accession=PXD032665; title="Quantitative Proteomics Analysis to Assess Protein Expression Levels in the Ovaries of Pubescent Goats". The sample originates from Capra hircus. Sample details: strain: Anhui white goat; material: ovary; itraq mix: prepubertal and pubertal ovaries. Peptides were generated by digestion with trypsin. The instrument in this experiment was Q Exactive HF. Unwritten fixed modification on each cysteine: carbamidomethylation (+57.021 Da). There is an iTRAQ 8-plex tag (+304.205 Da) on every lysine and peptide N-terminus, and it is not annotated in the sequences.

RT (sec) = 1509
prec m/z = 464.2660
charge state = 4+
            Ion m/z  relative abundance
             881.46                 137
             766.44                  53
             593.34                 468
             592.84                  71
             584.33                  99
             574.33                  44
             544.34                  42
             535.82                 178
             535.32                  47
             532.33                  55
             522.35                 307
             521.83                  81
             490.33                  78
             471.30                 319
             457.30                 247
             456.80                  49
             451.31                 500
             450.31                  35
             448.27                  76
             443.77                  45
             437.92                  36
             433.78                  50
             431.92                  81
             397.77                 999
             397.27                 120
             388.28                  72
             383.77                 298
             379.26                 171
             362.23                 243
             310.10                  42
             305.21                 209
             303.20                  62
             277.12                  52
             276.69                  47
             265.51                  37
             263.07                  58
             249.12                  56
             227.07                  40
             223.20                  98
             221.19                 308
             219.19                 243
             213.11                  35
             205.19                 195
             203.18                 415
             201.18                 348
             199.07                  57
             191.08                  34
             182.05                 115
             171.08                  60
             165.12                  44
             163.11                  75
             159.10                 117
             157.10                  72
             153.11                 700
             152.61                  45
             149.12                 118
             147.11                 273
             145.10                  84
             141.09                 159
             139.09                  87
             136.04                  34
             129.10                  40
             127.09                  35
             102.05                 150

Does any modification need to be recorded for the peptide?
Yes. Modification(s): oxidation on M6.

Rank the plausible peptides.
GKFEDM(+15.99)AK
Conf.: 99%

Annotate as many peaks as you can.
102.05 E immonium
305.21 cleaved tag
362.23 b1
397.77 b2^2+
448.27 p-64^4+
451.31 y1
471.30 b3^2+
522.35 y2
535.82 b4^2+
584.33 b5-18^2+
593.34 b5^2+

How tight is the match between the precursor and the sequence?
Compared with the calculated m/z (464.2694), the error amounts to -7.3 ppm.